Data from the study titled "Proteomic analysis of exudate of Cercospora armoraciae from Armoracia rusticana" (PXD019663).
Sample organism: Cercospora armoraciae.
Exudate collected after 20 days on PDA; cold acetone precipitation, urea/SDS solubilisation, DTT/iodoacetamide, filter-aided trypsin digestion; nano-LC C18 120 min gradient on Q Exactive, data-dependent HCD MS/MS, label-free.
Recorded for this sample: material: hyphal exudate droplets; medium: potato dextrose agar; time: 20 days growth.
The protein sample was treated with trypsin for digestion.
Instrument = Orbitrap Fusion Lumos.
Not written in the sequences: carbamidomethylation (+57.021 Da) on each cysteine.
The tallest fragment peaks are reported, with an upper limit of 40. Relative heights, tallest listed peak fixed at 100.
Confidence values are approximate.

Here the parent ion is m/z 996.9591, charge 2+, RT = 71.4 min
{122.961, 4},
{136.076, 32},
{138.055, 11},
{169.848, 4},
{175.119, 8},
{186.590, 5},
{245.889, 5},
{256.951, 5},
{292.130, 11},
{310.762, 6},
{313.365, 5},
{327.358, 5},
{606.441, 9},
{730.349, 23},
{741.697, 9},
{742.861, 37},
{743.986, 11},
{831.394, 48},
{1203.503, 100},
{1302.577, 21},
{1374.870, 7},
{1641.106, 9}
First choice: GAYQTGLVPCDTPGTAGGDR
Conf.: 90%
Mods: only the fixed ones | Calculated mass: 1991.9007 Da | Mass error: +1.5 ppm | Explained intensity: 65% | Bonds covered: 6 of 19 | Protein: Ecp2 effector protein-like domain-containing protein (CKM354_001128400, A0A9P3CWS1) | Measured neutral mass: 1991.904 Da | Specificity: one end was not made by the enzyme | Residues the ladder does not order: G1-Y3, Q4-L7, P9-D11, P13-D19
Peak annotations:
136.08 Y immonium
175.12 y(1)
292.13 b(3)
730.35 y(8)
831.39 y(9)
1203.50 y(12)
1302.58 y(13)